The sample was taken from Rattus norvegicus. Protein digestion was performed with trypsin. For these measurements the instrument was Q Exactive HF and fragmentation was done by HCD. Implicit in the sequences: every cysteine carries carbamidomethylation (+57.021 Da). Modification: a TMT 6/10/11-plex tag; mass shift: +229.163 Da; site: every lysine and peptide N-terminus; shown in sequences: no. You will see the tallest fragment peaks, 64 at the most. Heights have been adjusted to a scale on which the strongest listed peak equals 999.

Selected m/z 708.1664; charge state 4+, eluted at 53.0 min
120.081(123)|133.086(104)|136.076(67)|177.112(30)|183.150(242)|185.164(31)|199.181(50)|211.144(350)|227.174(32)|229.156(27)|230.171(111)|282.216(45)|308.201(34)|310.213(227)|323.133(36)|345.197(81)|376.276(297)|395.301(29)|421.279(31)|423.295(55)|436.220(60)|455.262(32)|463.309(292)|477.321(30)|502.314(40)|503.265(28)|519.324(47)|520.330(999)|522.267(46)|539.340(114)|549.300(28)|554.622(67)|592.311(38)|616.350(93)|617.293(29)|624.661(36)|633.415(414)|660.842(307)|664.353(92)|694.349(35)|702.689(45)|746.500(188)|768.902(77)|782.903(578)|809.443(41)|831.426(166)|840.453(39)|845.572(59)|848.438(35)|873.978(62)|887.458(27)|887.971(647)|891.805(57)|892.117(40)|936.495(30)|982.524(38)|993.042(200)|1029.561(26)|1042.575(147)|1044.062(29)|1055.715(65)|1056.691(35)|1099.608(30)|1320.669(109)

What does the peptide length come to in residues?
A total of 21 residues.

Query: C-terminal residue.
Lysine, i.e. K.

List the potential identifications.
DHPDRELIDPFPIPLVIIGSK
Reliability: confident

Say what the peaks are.
| m/z | ion |
|---|---|
| 120.081 | immonium F |
| 183.150 | int. PI-CO |
| 199.181 | int. LI-CO |
| 211.144 | int. PI |
| 227.174 | int. LI |
| 230.171 | cleaved tag |
| 310.213 | int. PLV |
| 345.197 | b1 |
| 376.276 | y1 |
| 421.279 | int. PIPL |
| 423.295 | int. IPLV |
| 463.309 | y2 |
| 502.314 | y3-H2O |
| 520.330 | y3 |
| 522.267 | b11³⁺ |
| 554.622 | b12³⁺ |
| 592.311 | b13³⁺ |
| 624.661 | b14³⁺ |
| 633.415 | y4 |
| 660.842 | b9²⁺ |
| 746.500 | y5 |
| 782.903 | b11²⁺ |
| 831.426 | b12²⁺ |
| 845.572 | y6 |
| 887.971 | b13²⁺ |
| 936.495 | b14²⁺ |
| 993.042 | b15²⁺ |
| 1042.575 | b16²⁺ |
| 1055.715 | y8 |
| 1320.669 | b9 |